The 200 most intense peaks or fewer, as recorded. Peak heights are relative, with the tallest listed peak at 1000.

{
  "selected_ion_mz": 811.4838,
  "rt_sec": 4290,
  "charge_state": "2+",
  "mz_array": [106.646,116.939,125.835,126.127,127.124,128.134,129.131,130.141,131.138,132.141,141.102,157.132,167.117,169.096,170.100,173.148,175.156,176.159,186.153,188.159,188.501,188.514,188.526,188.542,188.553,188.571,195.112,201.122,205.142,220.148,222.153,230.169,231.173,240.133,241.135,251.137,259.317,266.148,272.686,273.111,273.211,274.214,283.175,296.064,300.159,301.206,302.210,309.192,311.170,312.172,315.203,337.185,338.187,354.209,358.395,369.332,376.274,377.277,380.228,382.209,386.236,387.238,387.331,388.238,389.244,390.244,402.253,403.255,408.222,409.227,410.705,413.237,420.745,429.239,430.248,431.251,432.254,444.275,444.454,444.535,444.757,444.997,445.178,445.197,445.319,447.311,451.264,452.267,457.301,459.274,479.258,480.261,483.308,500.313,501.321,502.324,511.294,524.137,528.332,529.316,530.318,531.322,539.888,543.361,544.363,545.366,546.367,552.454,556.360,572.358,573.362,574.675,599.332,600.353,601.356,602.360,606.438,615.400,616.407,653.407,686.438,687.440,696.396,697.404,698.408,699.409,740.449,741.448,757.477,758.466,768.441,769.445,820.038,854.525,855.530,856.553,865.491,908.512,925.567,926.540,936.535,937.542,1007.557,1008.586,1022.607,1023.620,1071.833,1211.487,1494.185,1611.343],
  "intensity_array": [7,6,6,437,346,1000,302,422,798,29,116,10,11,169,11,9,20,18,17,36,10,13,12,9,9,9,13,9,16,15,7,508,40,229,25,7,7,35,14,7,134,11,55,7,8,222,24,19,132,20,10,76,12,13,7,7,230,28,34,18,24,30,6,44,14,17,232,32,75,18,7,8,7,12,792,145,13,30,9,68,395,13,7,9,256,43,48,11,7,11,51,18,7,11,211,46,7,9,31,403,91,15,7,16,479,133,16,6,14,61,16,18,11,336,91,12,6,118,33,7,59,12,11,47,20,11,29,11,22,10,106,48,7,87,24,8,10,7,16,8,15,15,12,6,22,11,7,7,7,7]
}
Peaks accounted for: 126.13 reporter ion, 127.12 reporter ion, 128.13 reporter ion, 129.13 reporter ion, 130.14 reporter ion, 131.14 reporter ion, 132.14 reporter ion M+1, 141.10 int. AP-CO, 169.10 int. AP, 170.10 int. AP M+1, 230.17 tag ion, 231.17 tag ion M+1, 240.13 int. APA, 241.14 int. APA M+1, 266.15 int. PAP, 273.21 a1, 274.21 a1 M+1, 300.16 int. EVA, 301.21 b1, 302.21 b1 M+1, 311.17 int. APAA, 312.17 int. APAA M+1, 337.19 int. APAP, 338.19 int. APAP M+1, 376.27 y1, 377.28 y1 M+1, 402.25 a2, 403.26 a2 M+1, 408.22 int. PAPAA, 409.23 int. PAPAA M+1, 430.25 b2, 431.25 b2 M+1, 432.25 b2 M+2, 447.31 y2, 479.26 int. PAPAAA, 480.26 int. PAPAAA M+1, 501.32 a3, 502.32 a3 M+1, 529.32 b3, 530.32 b3 M+1, 531.32 b3 M+2, 544.36 y3, 545.37 y3 M+1, 546.37 y3 M+2, 572.36 a4, 573.36 a4 M+1, 600.35 b4, 601.36 b4 M+1, 602.36 b4 M+2, 615.40 y4, 616.41 y4 M+1, 686.44 y5, 687.44 y5 M+1, 697.40 b5, 698.41 b5 M+1, 699.41 b5 M+2, 740.45 y6-NH3, 741.45 y6-NH3 M+1, 757.48 y6, 768.44 b6, 769.45 b6 M+1, 854.53 y7, 855.53 y7 M+1, 865.49 b7, 925.57 y8, 936.54 b8, 937.54 b8 M+1, 1022.61 y9, 1023.62 y9 M+1
Rank 1: [TMT6plex]-AEVAPAPAAAPAK[TMT6plex]
Probability correct: 0.99
Competing matches: none in contention
PTMs: a TMT 6/10/11-plex tag on the N-terminus and a TMT 6/10/11-plex tag on K13
Molecular formula: C68[13C]8H126N16[15N]2O20
Monoisotopic mass: 1620.9605 Da
Precursor mass error: -4.6 ppm
Backbone bonds with an ion: 12 of 12
Precursor neutral mass: 1620.953 Da
Order not fixed by the main ion series: none

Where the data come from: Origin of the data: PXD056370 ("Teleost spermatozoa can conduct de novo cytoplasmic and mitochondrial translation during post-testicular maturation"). organism=Sparus aurata. Protein cleavage by trypsin. Fragmentation mode: HCD.